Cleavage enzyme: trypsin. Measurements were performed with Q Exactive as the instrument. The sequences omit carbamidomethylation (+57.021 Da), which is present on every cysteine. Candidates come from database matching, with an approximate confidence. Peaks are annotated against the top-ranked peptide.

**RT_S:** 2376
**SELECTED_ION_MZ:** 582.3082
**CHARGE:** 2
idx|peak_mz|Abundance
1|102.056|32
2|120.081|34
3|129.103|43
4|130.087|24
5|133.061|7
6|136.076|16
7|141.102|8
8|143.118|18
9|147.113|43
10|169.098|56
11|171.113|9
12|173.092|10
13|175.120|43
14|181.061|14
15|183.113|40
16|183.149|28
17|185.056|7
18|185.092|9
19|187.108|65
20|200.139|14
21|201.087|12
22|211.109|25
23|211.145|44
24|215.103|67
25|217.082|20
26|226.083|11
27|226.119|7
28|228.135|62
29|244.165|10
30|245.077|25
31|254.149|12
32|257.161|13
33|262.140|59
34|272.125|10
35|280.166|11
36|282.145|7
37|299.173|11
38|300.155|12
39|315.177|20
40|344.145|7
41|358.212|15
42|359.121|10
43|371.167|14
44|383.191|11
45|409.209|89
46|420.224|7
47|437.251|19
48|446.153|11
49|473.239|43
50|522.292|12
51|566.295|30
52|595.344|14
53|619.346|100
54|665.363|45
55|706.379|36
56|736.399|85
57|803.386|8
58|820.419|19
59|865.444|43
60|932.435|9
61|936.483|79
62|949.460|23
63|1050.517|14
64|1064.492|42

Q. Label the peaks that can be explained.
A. 175.120: y1 +R, 437.251: y3 +YV, 566.295: y4 +E, 665.363: y5 +V, 736.399: y6 +A, 865.444: y7 +E, 936.483: y8 +A, 1050.517: y9 +N, 228.135: b2 +LN, 299.173: b3 +A, 257.161: y2-NH3, 420.224: y3-NH3, 211.109: b2-NH3, 282.145: b3-NH3, 200.139: a2, 272.125: internal AEA, 300.155: internal EAV, 102.056: imm. E, 136.076: imm. Y

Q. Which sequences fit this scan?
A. LNAEAVEYVR
How sure: high, 99%
Probable second peptide in the scan: VDENSPLFDK/2 at m/z 582.28, with 147.113: y1, 215.103: b2, 262.140: y2, 344.145: b3, 409.209: y3, 522.292: y4, 619.346: y5, 706.379: y6, 820.419: y7, 949.460: y8, 1064.492: y9